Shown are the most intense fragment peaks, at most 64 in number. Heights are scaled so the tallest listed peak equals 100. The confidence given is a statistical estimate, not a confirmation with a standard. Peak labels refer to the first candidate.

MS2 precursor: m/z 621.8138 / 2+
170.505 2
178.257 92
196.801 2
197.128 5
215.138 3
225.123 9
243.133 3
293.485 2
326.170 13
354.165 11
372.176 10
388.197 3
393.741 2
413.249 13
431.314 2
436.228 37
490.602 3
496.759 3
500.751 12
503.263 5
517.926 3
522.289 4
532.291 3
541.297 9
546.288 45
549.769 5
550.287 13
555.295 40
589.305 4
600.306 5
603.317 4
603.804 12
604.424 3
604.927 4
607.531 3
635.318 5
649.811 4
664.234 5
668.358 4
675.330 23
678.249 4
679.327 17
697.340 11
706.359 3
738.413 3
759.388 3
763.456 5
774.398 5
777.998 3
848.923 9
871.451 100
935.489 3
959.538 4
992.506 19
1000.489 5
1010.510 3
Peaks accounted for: 197.128 (internal-PV), 215.138 (a(2)), 225.123 (b(2)-H2O), 243.133 (b(2)), 326.170 (internal-EPV), 354.165 (b(3)-H2O), 372.176 (b(3)), 413.249 (internal-KQGV), 436.228 (y(8)^2), 496.759 (b(9)-H2O^2), 500.751 (y(9)^2), 546.288 (y(5)), 550.287 (b(5)-H2O), 555.295 (b(10)^2), 675.330 (y(6)), 679.327 (b(6)-H2O), 697.340 (b(6)), 774.398 (y(7)), 871.451 (y(8)), 935.489 (b(8)-H2O), 992.506 (b(9)-H2O), 1000.489 (y(9)), 1010.510 (b(9))
Suggested sequence: ELEPVEKQGVD [0.99]
Modifications: none
Elemental formula: C53H87N13O21
Error: -0.7 ppm
Intensity explained: 64%
Backbone bonds with an ion: 7 of 10
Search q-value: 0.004
Protein match: Microtubule-associated protein 1B (MAP1B, P46821)
Measured neutral mass: 1241.613 Da
Order not shown by the fragments: E1-L2, K7-G9

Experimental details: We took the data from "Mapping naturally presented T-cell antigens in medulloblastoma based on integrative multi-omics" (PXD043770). The origin of the sample is Homo sapiens. Sample details: material: brain tumor tissue; clinical group: medulloblastoma; extract: HLA class I immunoprecipitation (W6/32). No digest: the peptides were measured without adding a protease. Peptides were fragmented with CID and the spectra were recorded on Orbitrap Fusion Lumos.